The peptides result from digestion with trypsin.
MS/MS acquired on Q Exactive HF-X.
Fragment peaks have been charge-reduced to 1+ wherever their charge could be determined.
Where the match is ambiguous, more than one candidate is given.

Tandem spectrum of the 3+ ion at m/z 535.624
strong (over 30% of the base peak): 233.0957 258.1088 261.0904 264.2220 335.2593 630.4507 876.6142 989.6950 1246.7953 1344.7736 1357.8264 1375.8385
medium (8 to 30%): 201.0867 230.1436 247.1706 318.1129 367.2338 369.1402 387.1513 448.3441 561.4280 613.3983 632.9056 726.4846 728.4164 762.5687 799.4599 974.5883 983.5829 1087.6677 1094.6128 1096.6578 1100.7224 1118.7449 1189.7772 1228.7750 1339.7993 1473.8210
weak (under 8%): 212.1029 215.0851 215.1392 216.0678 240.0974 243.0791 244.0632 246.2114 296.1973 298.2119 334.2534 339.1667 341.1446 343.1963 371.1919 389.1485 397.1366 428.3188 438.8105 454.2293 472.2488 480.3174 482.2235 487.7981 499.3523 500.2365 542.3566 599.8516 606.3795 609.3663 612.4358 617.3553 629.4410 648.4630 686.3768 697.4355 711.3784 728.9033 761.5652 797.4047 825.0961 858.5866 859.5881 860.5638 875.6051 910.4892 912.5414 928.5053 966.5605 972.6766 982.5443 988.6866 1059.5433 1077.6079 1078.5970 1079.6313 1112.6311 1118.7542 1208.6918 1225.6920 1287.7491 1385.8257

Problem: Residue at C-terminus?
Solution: Lysine, written K.

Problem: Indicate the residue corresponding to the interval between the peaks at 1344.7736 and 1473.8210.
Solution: The residue mass of glutamate (E) is 129.0426, which matches the gap of 129.0474.

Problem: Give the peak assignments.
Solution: 264.2220 -> y2; 335.2593 -> y3; 448.3441 -> y4; 561.4280 -> y5; 974.5883 -> y8; 487.7981 -> y8++; 1087.6677 -> y9; 1287.7491 -> y11; 1344.7736 -> y12; 1473.8210 -> y13; 261.0904 -> b2; 318.1129 -> b3; 389.1485 -> b4; 246.2114 -> y2-H2O; 630.4507 -> y6-H3PO4; 762.5687 -> y7-H3PO4; 876.6142 -> y8-H3PO4; 438.8105 -> y8-H3PO4++; 989.6950 -> y9-H3PO4; 1118.7449 -> y10-H3PO4; 599.8516 -> y10-H2O++; 1189.7772 -> y11-H3PO4; 1246.7953 -> y12-H3PO4; 1375.8385 -> y13-H3PO4; 728.9033 -> y13-NH3++; 243.0791 -> b2-H2O; 1059.5433 -> b10-H3PO4; 233.0957 -> a2; 201.0867 -> int(AE); 240.0974 -> int(EGA-H2O); 247.1706 -> int(NK(+4.03)); 258.1088 -> int(EGA); 298.2119 -> int(LLA); 371.1919 -> int(GAEI); 387.1513 -> int(EGAE)

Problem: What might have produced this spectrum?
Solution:
#1 MEGAEINK(+4.03)S(+79.97)LLALK(+4.03) (99%)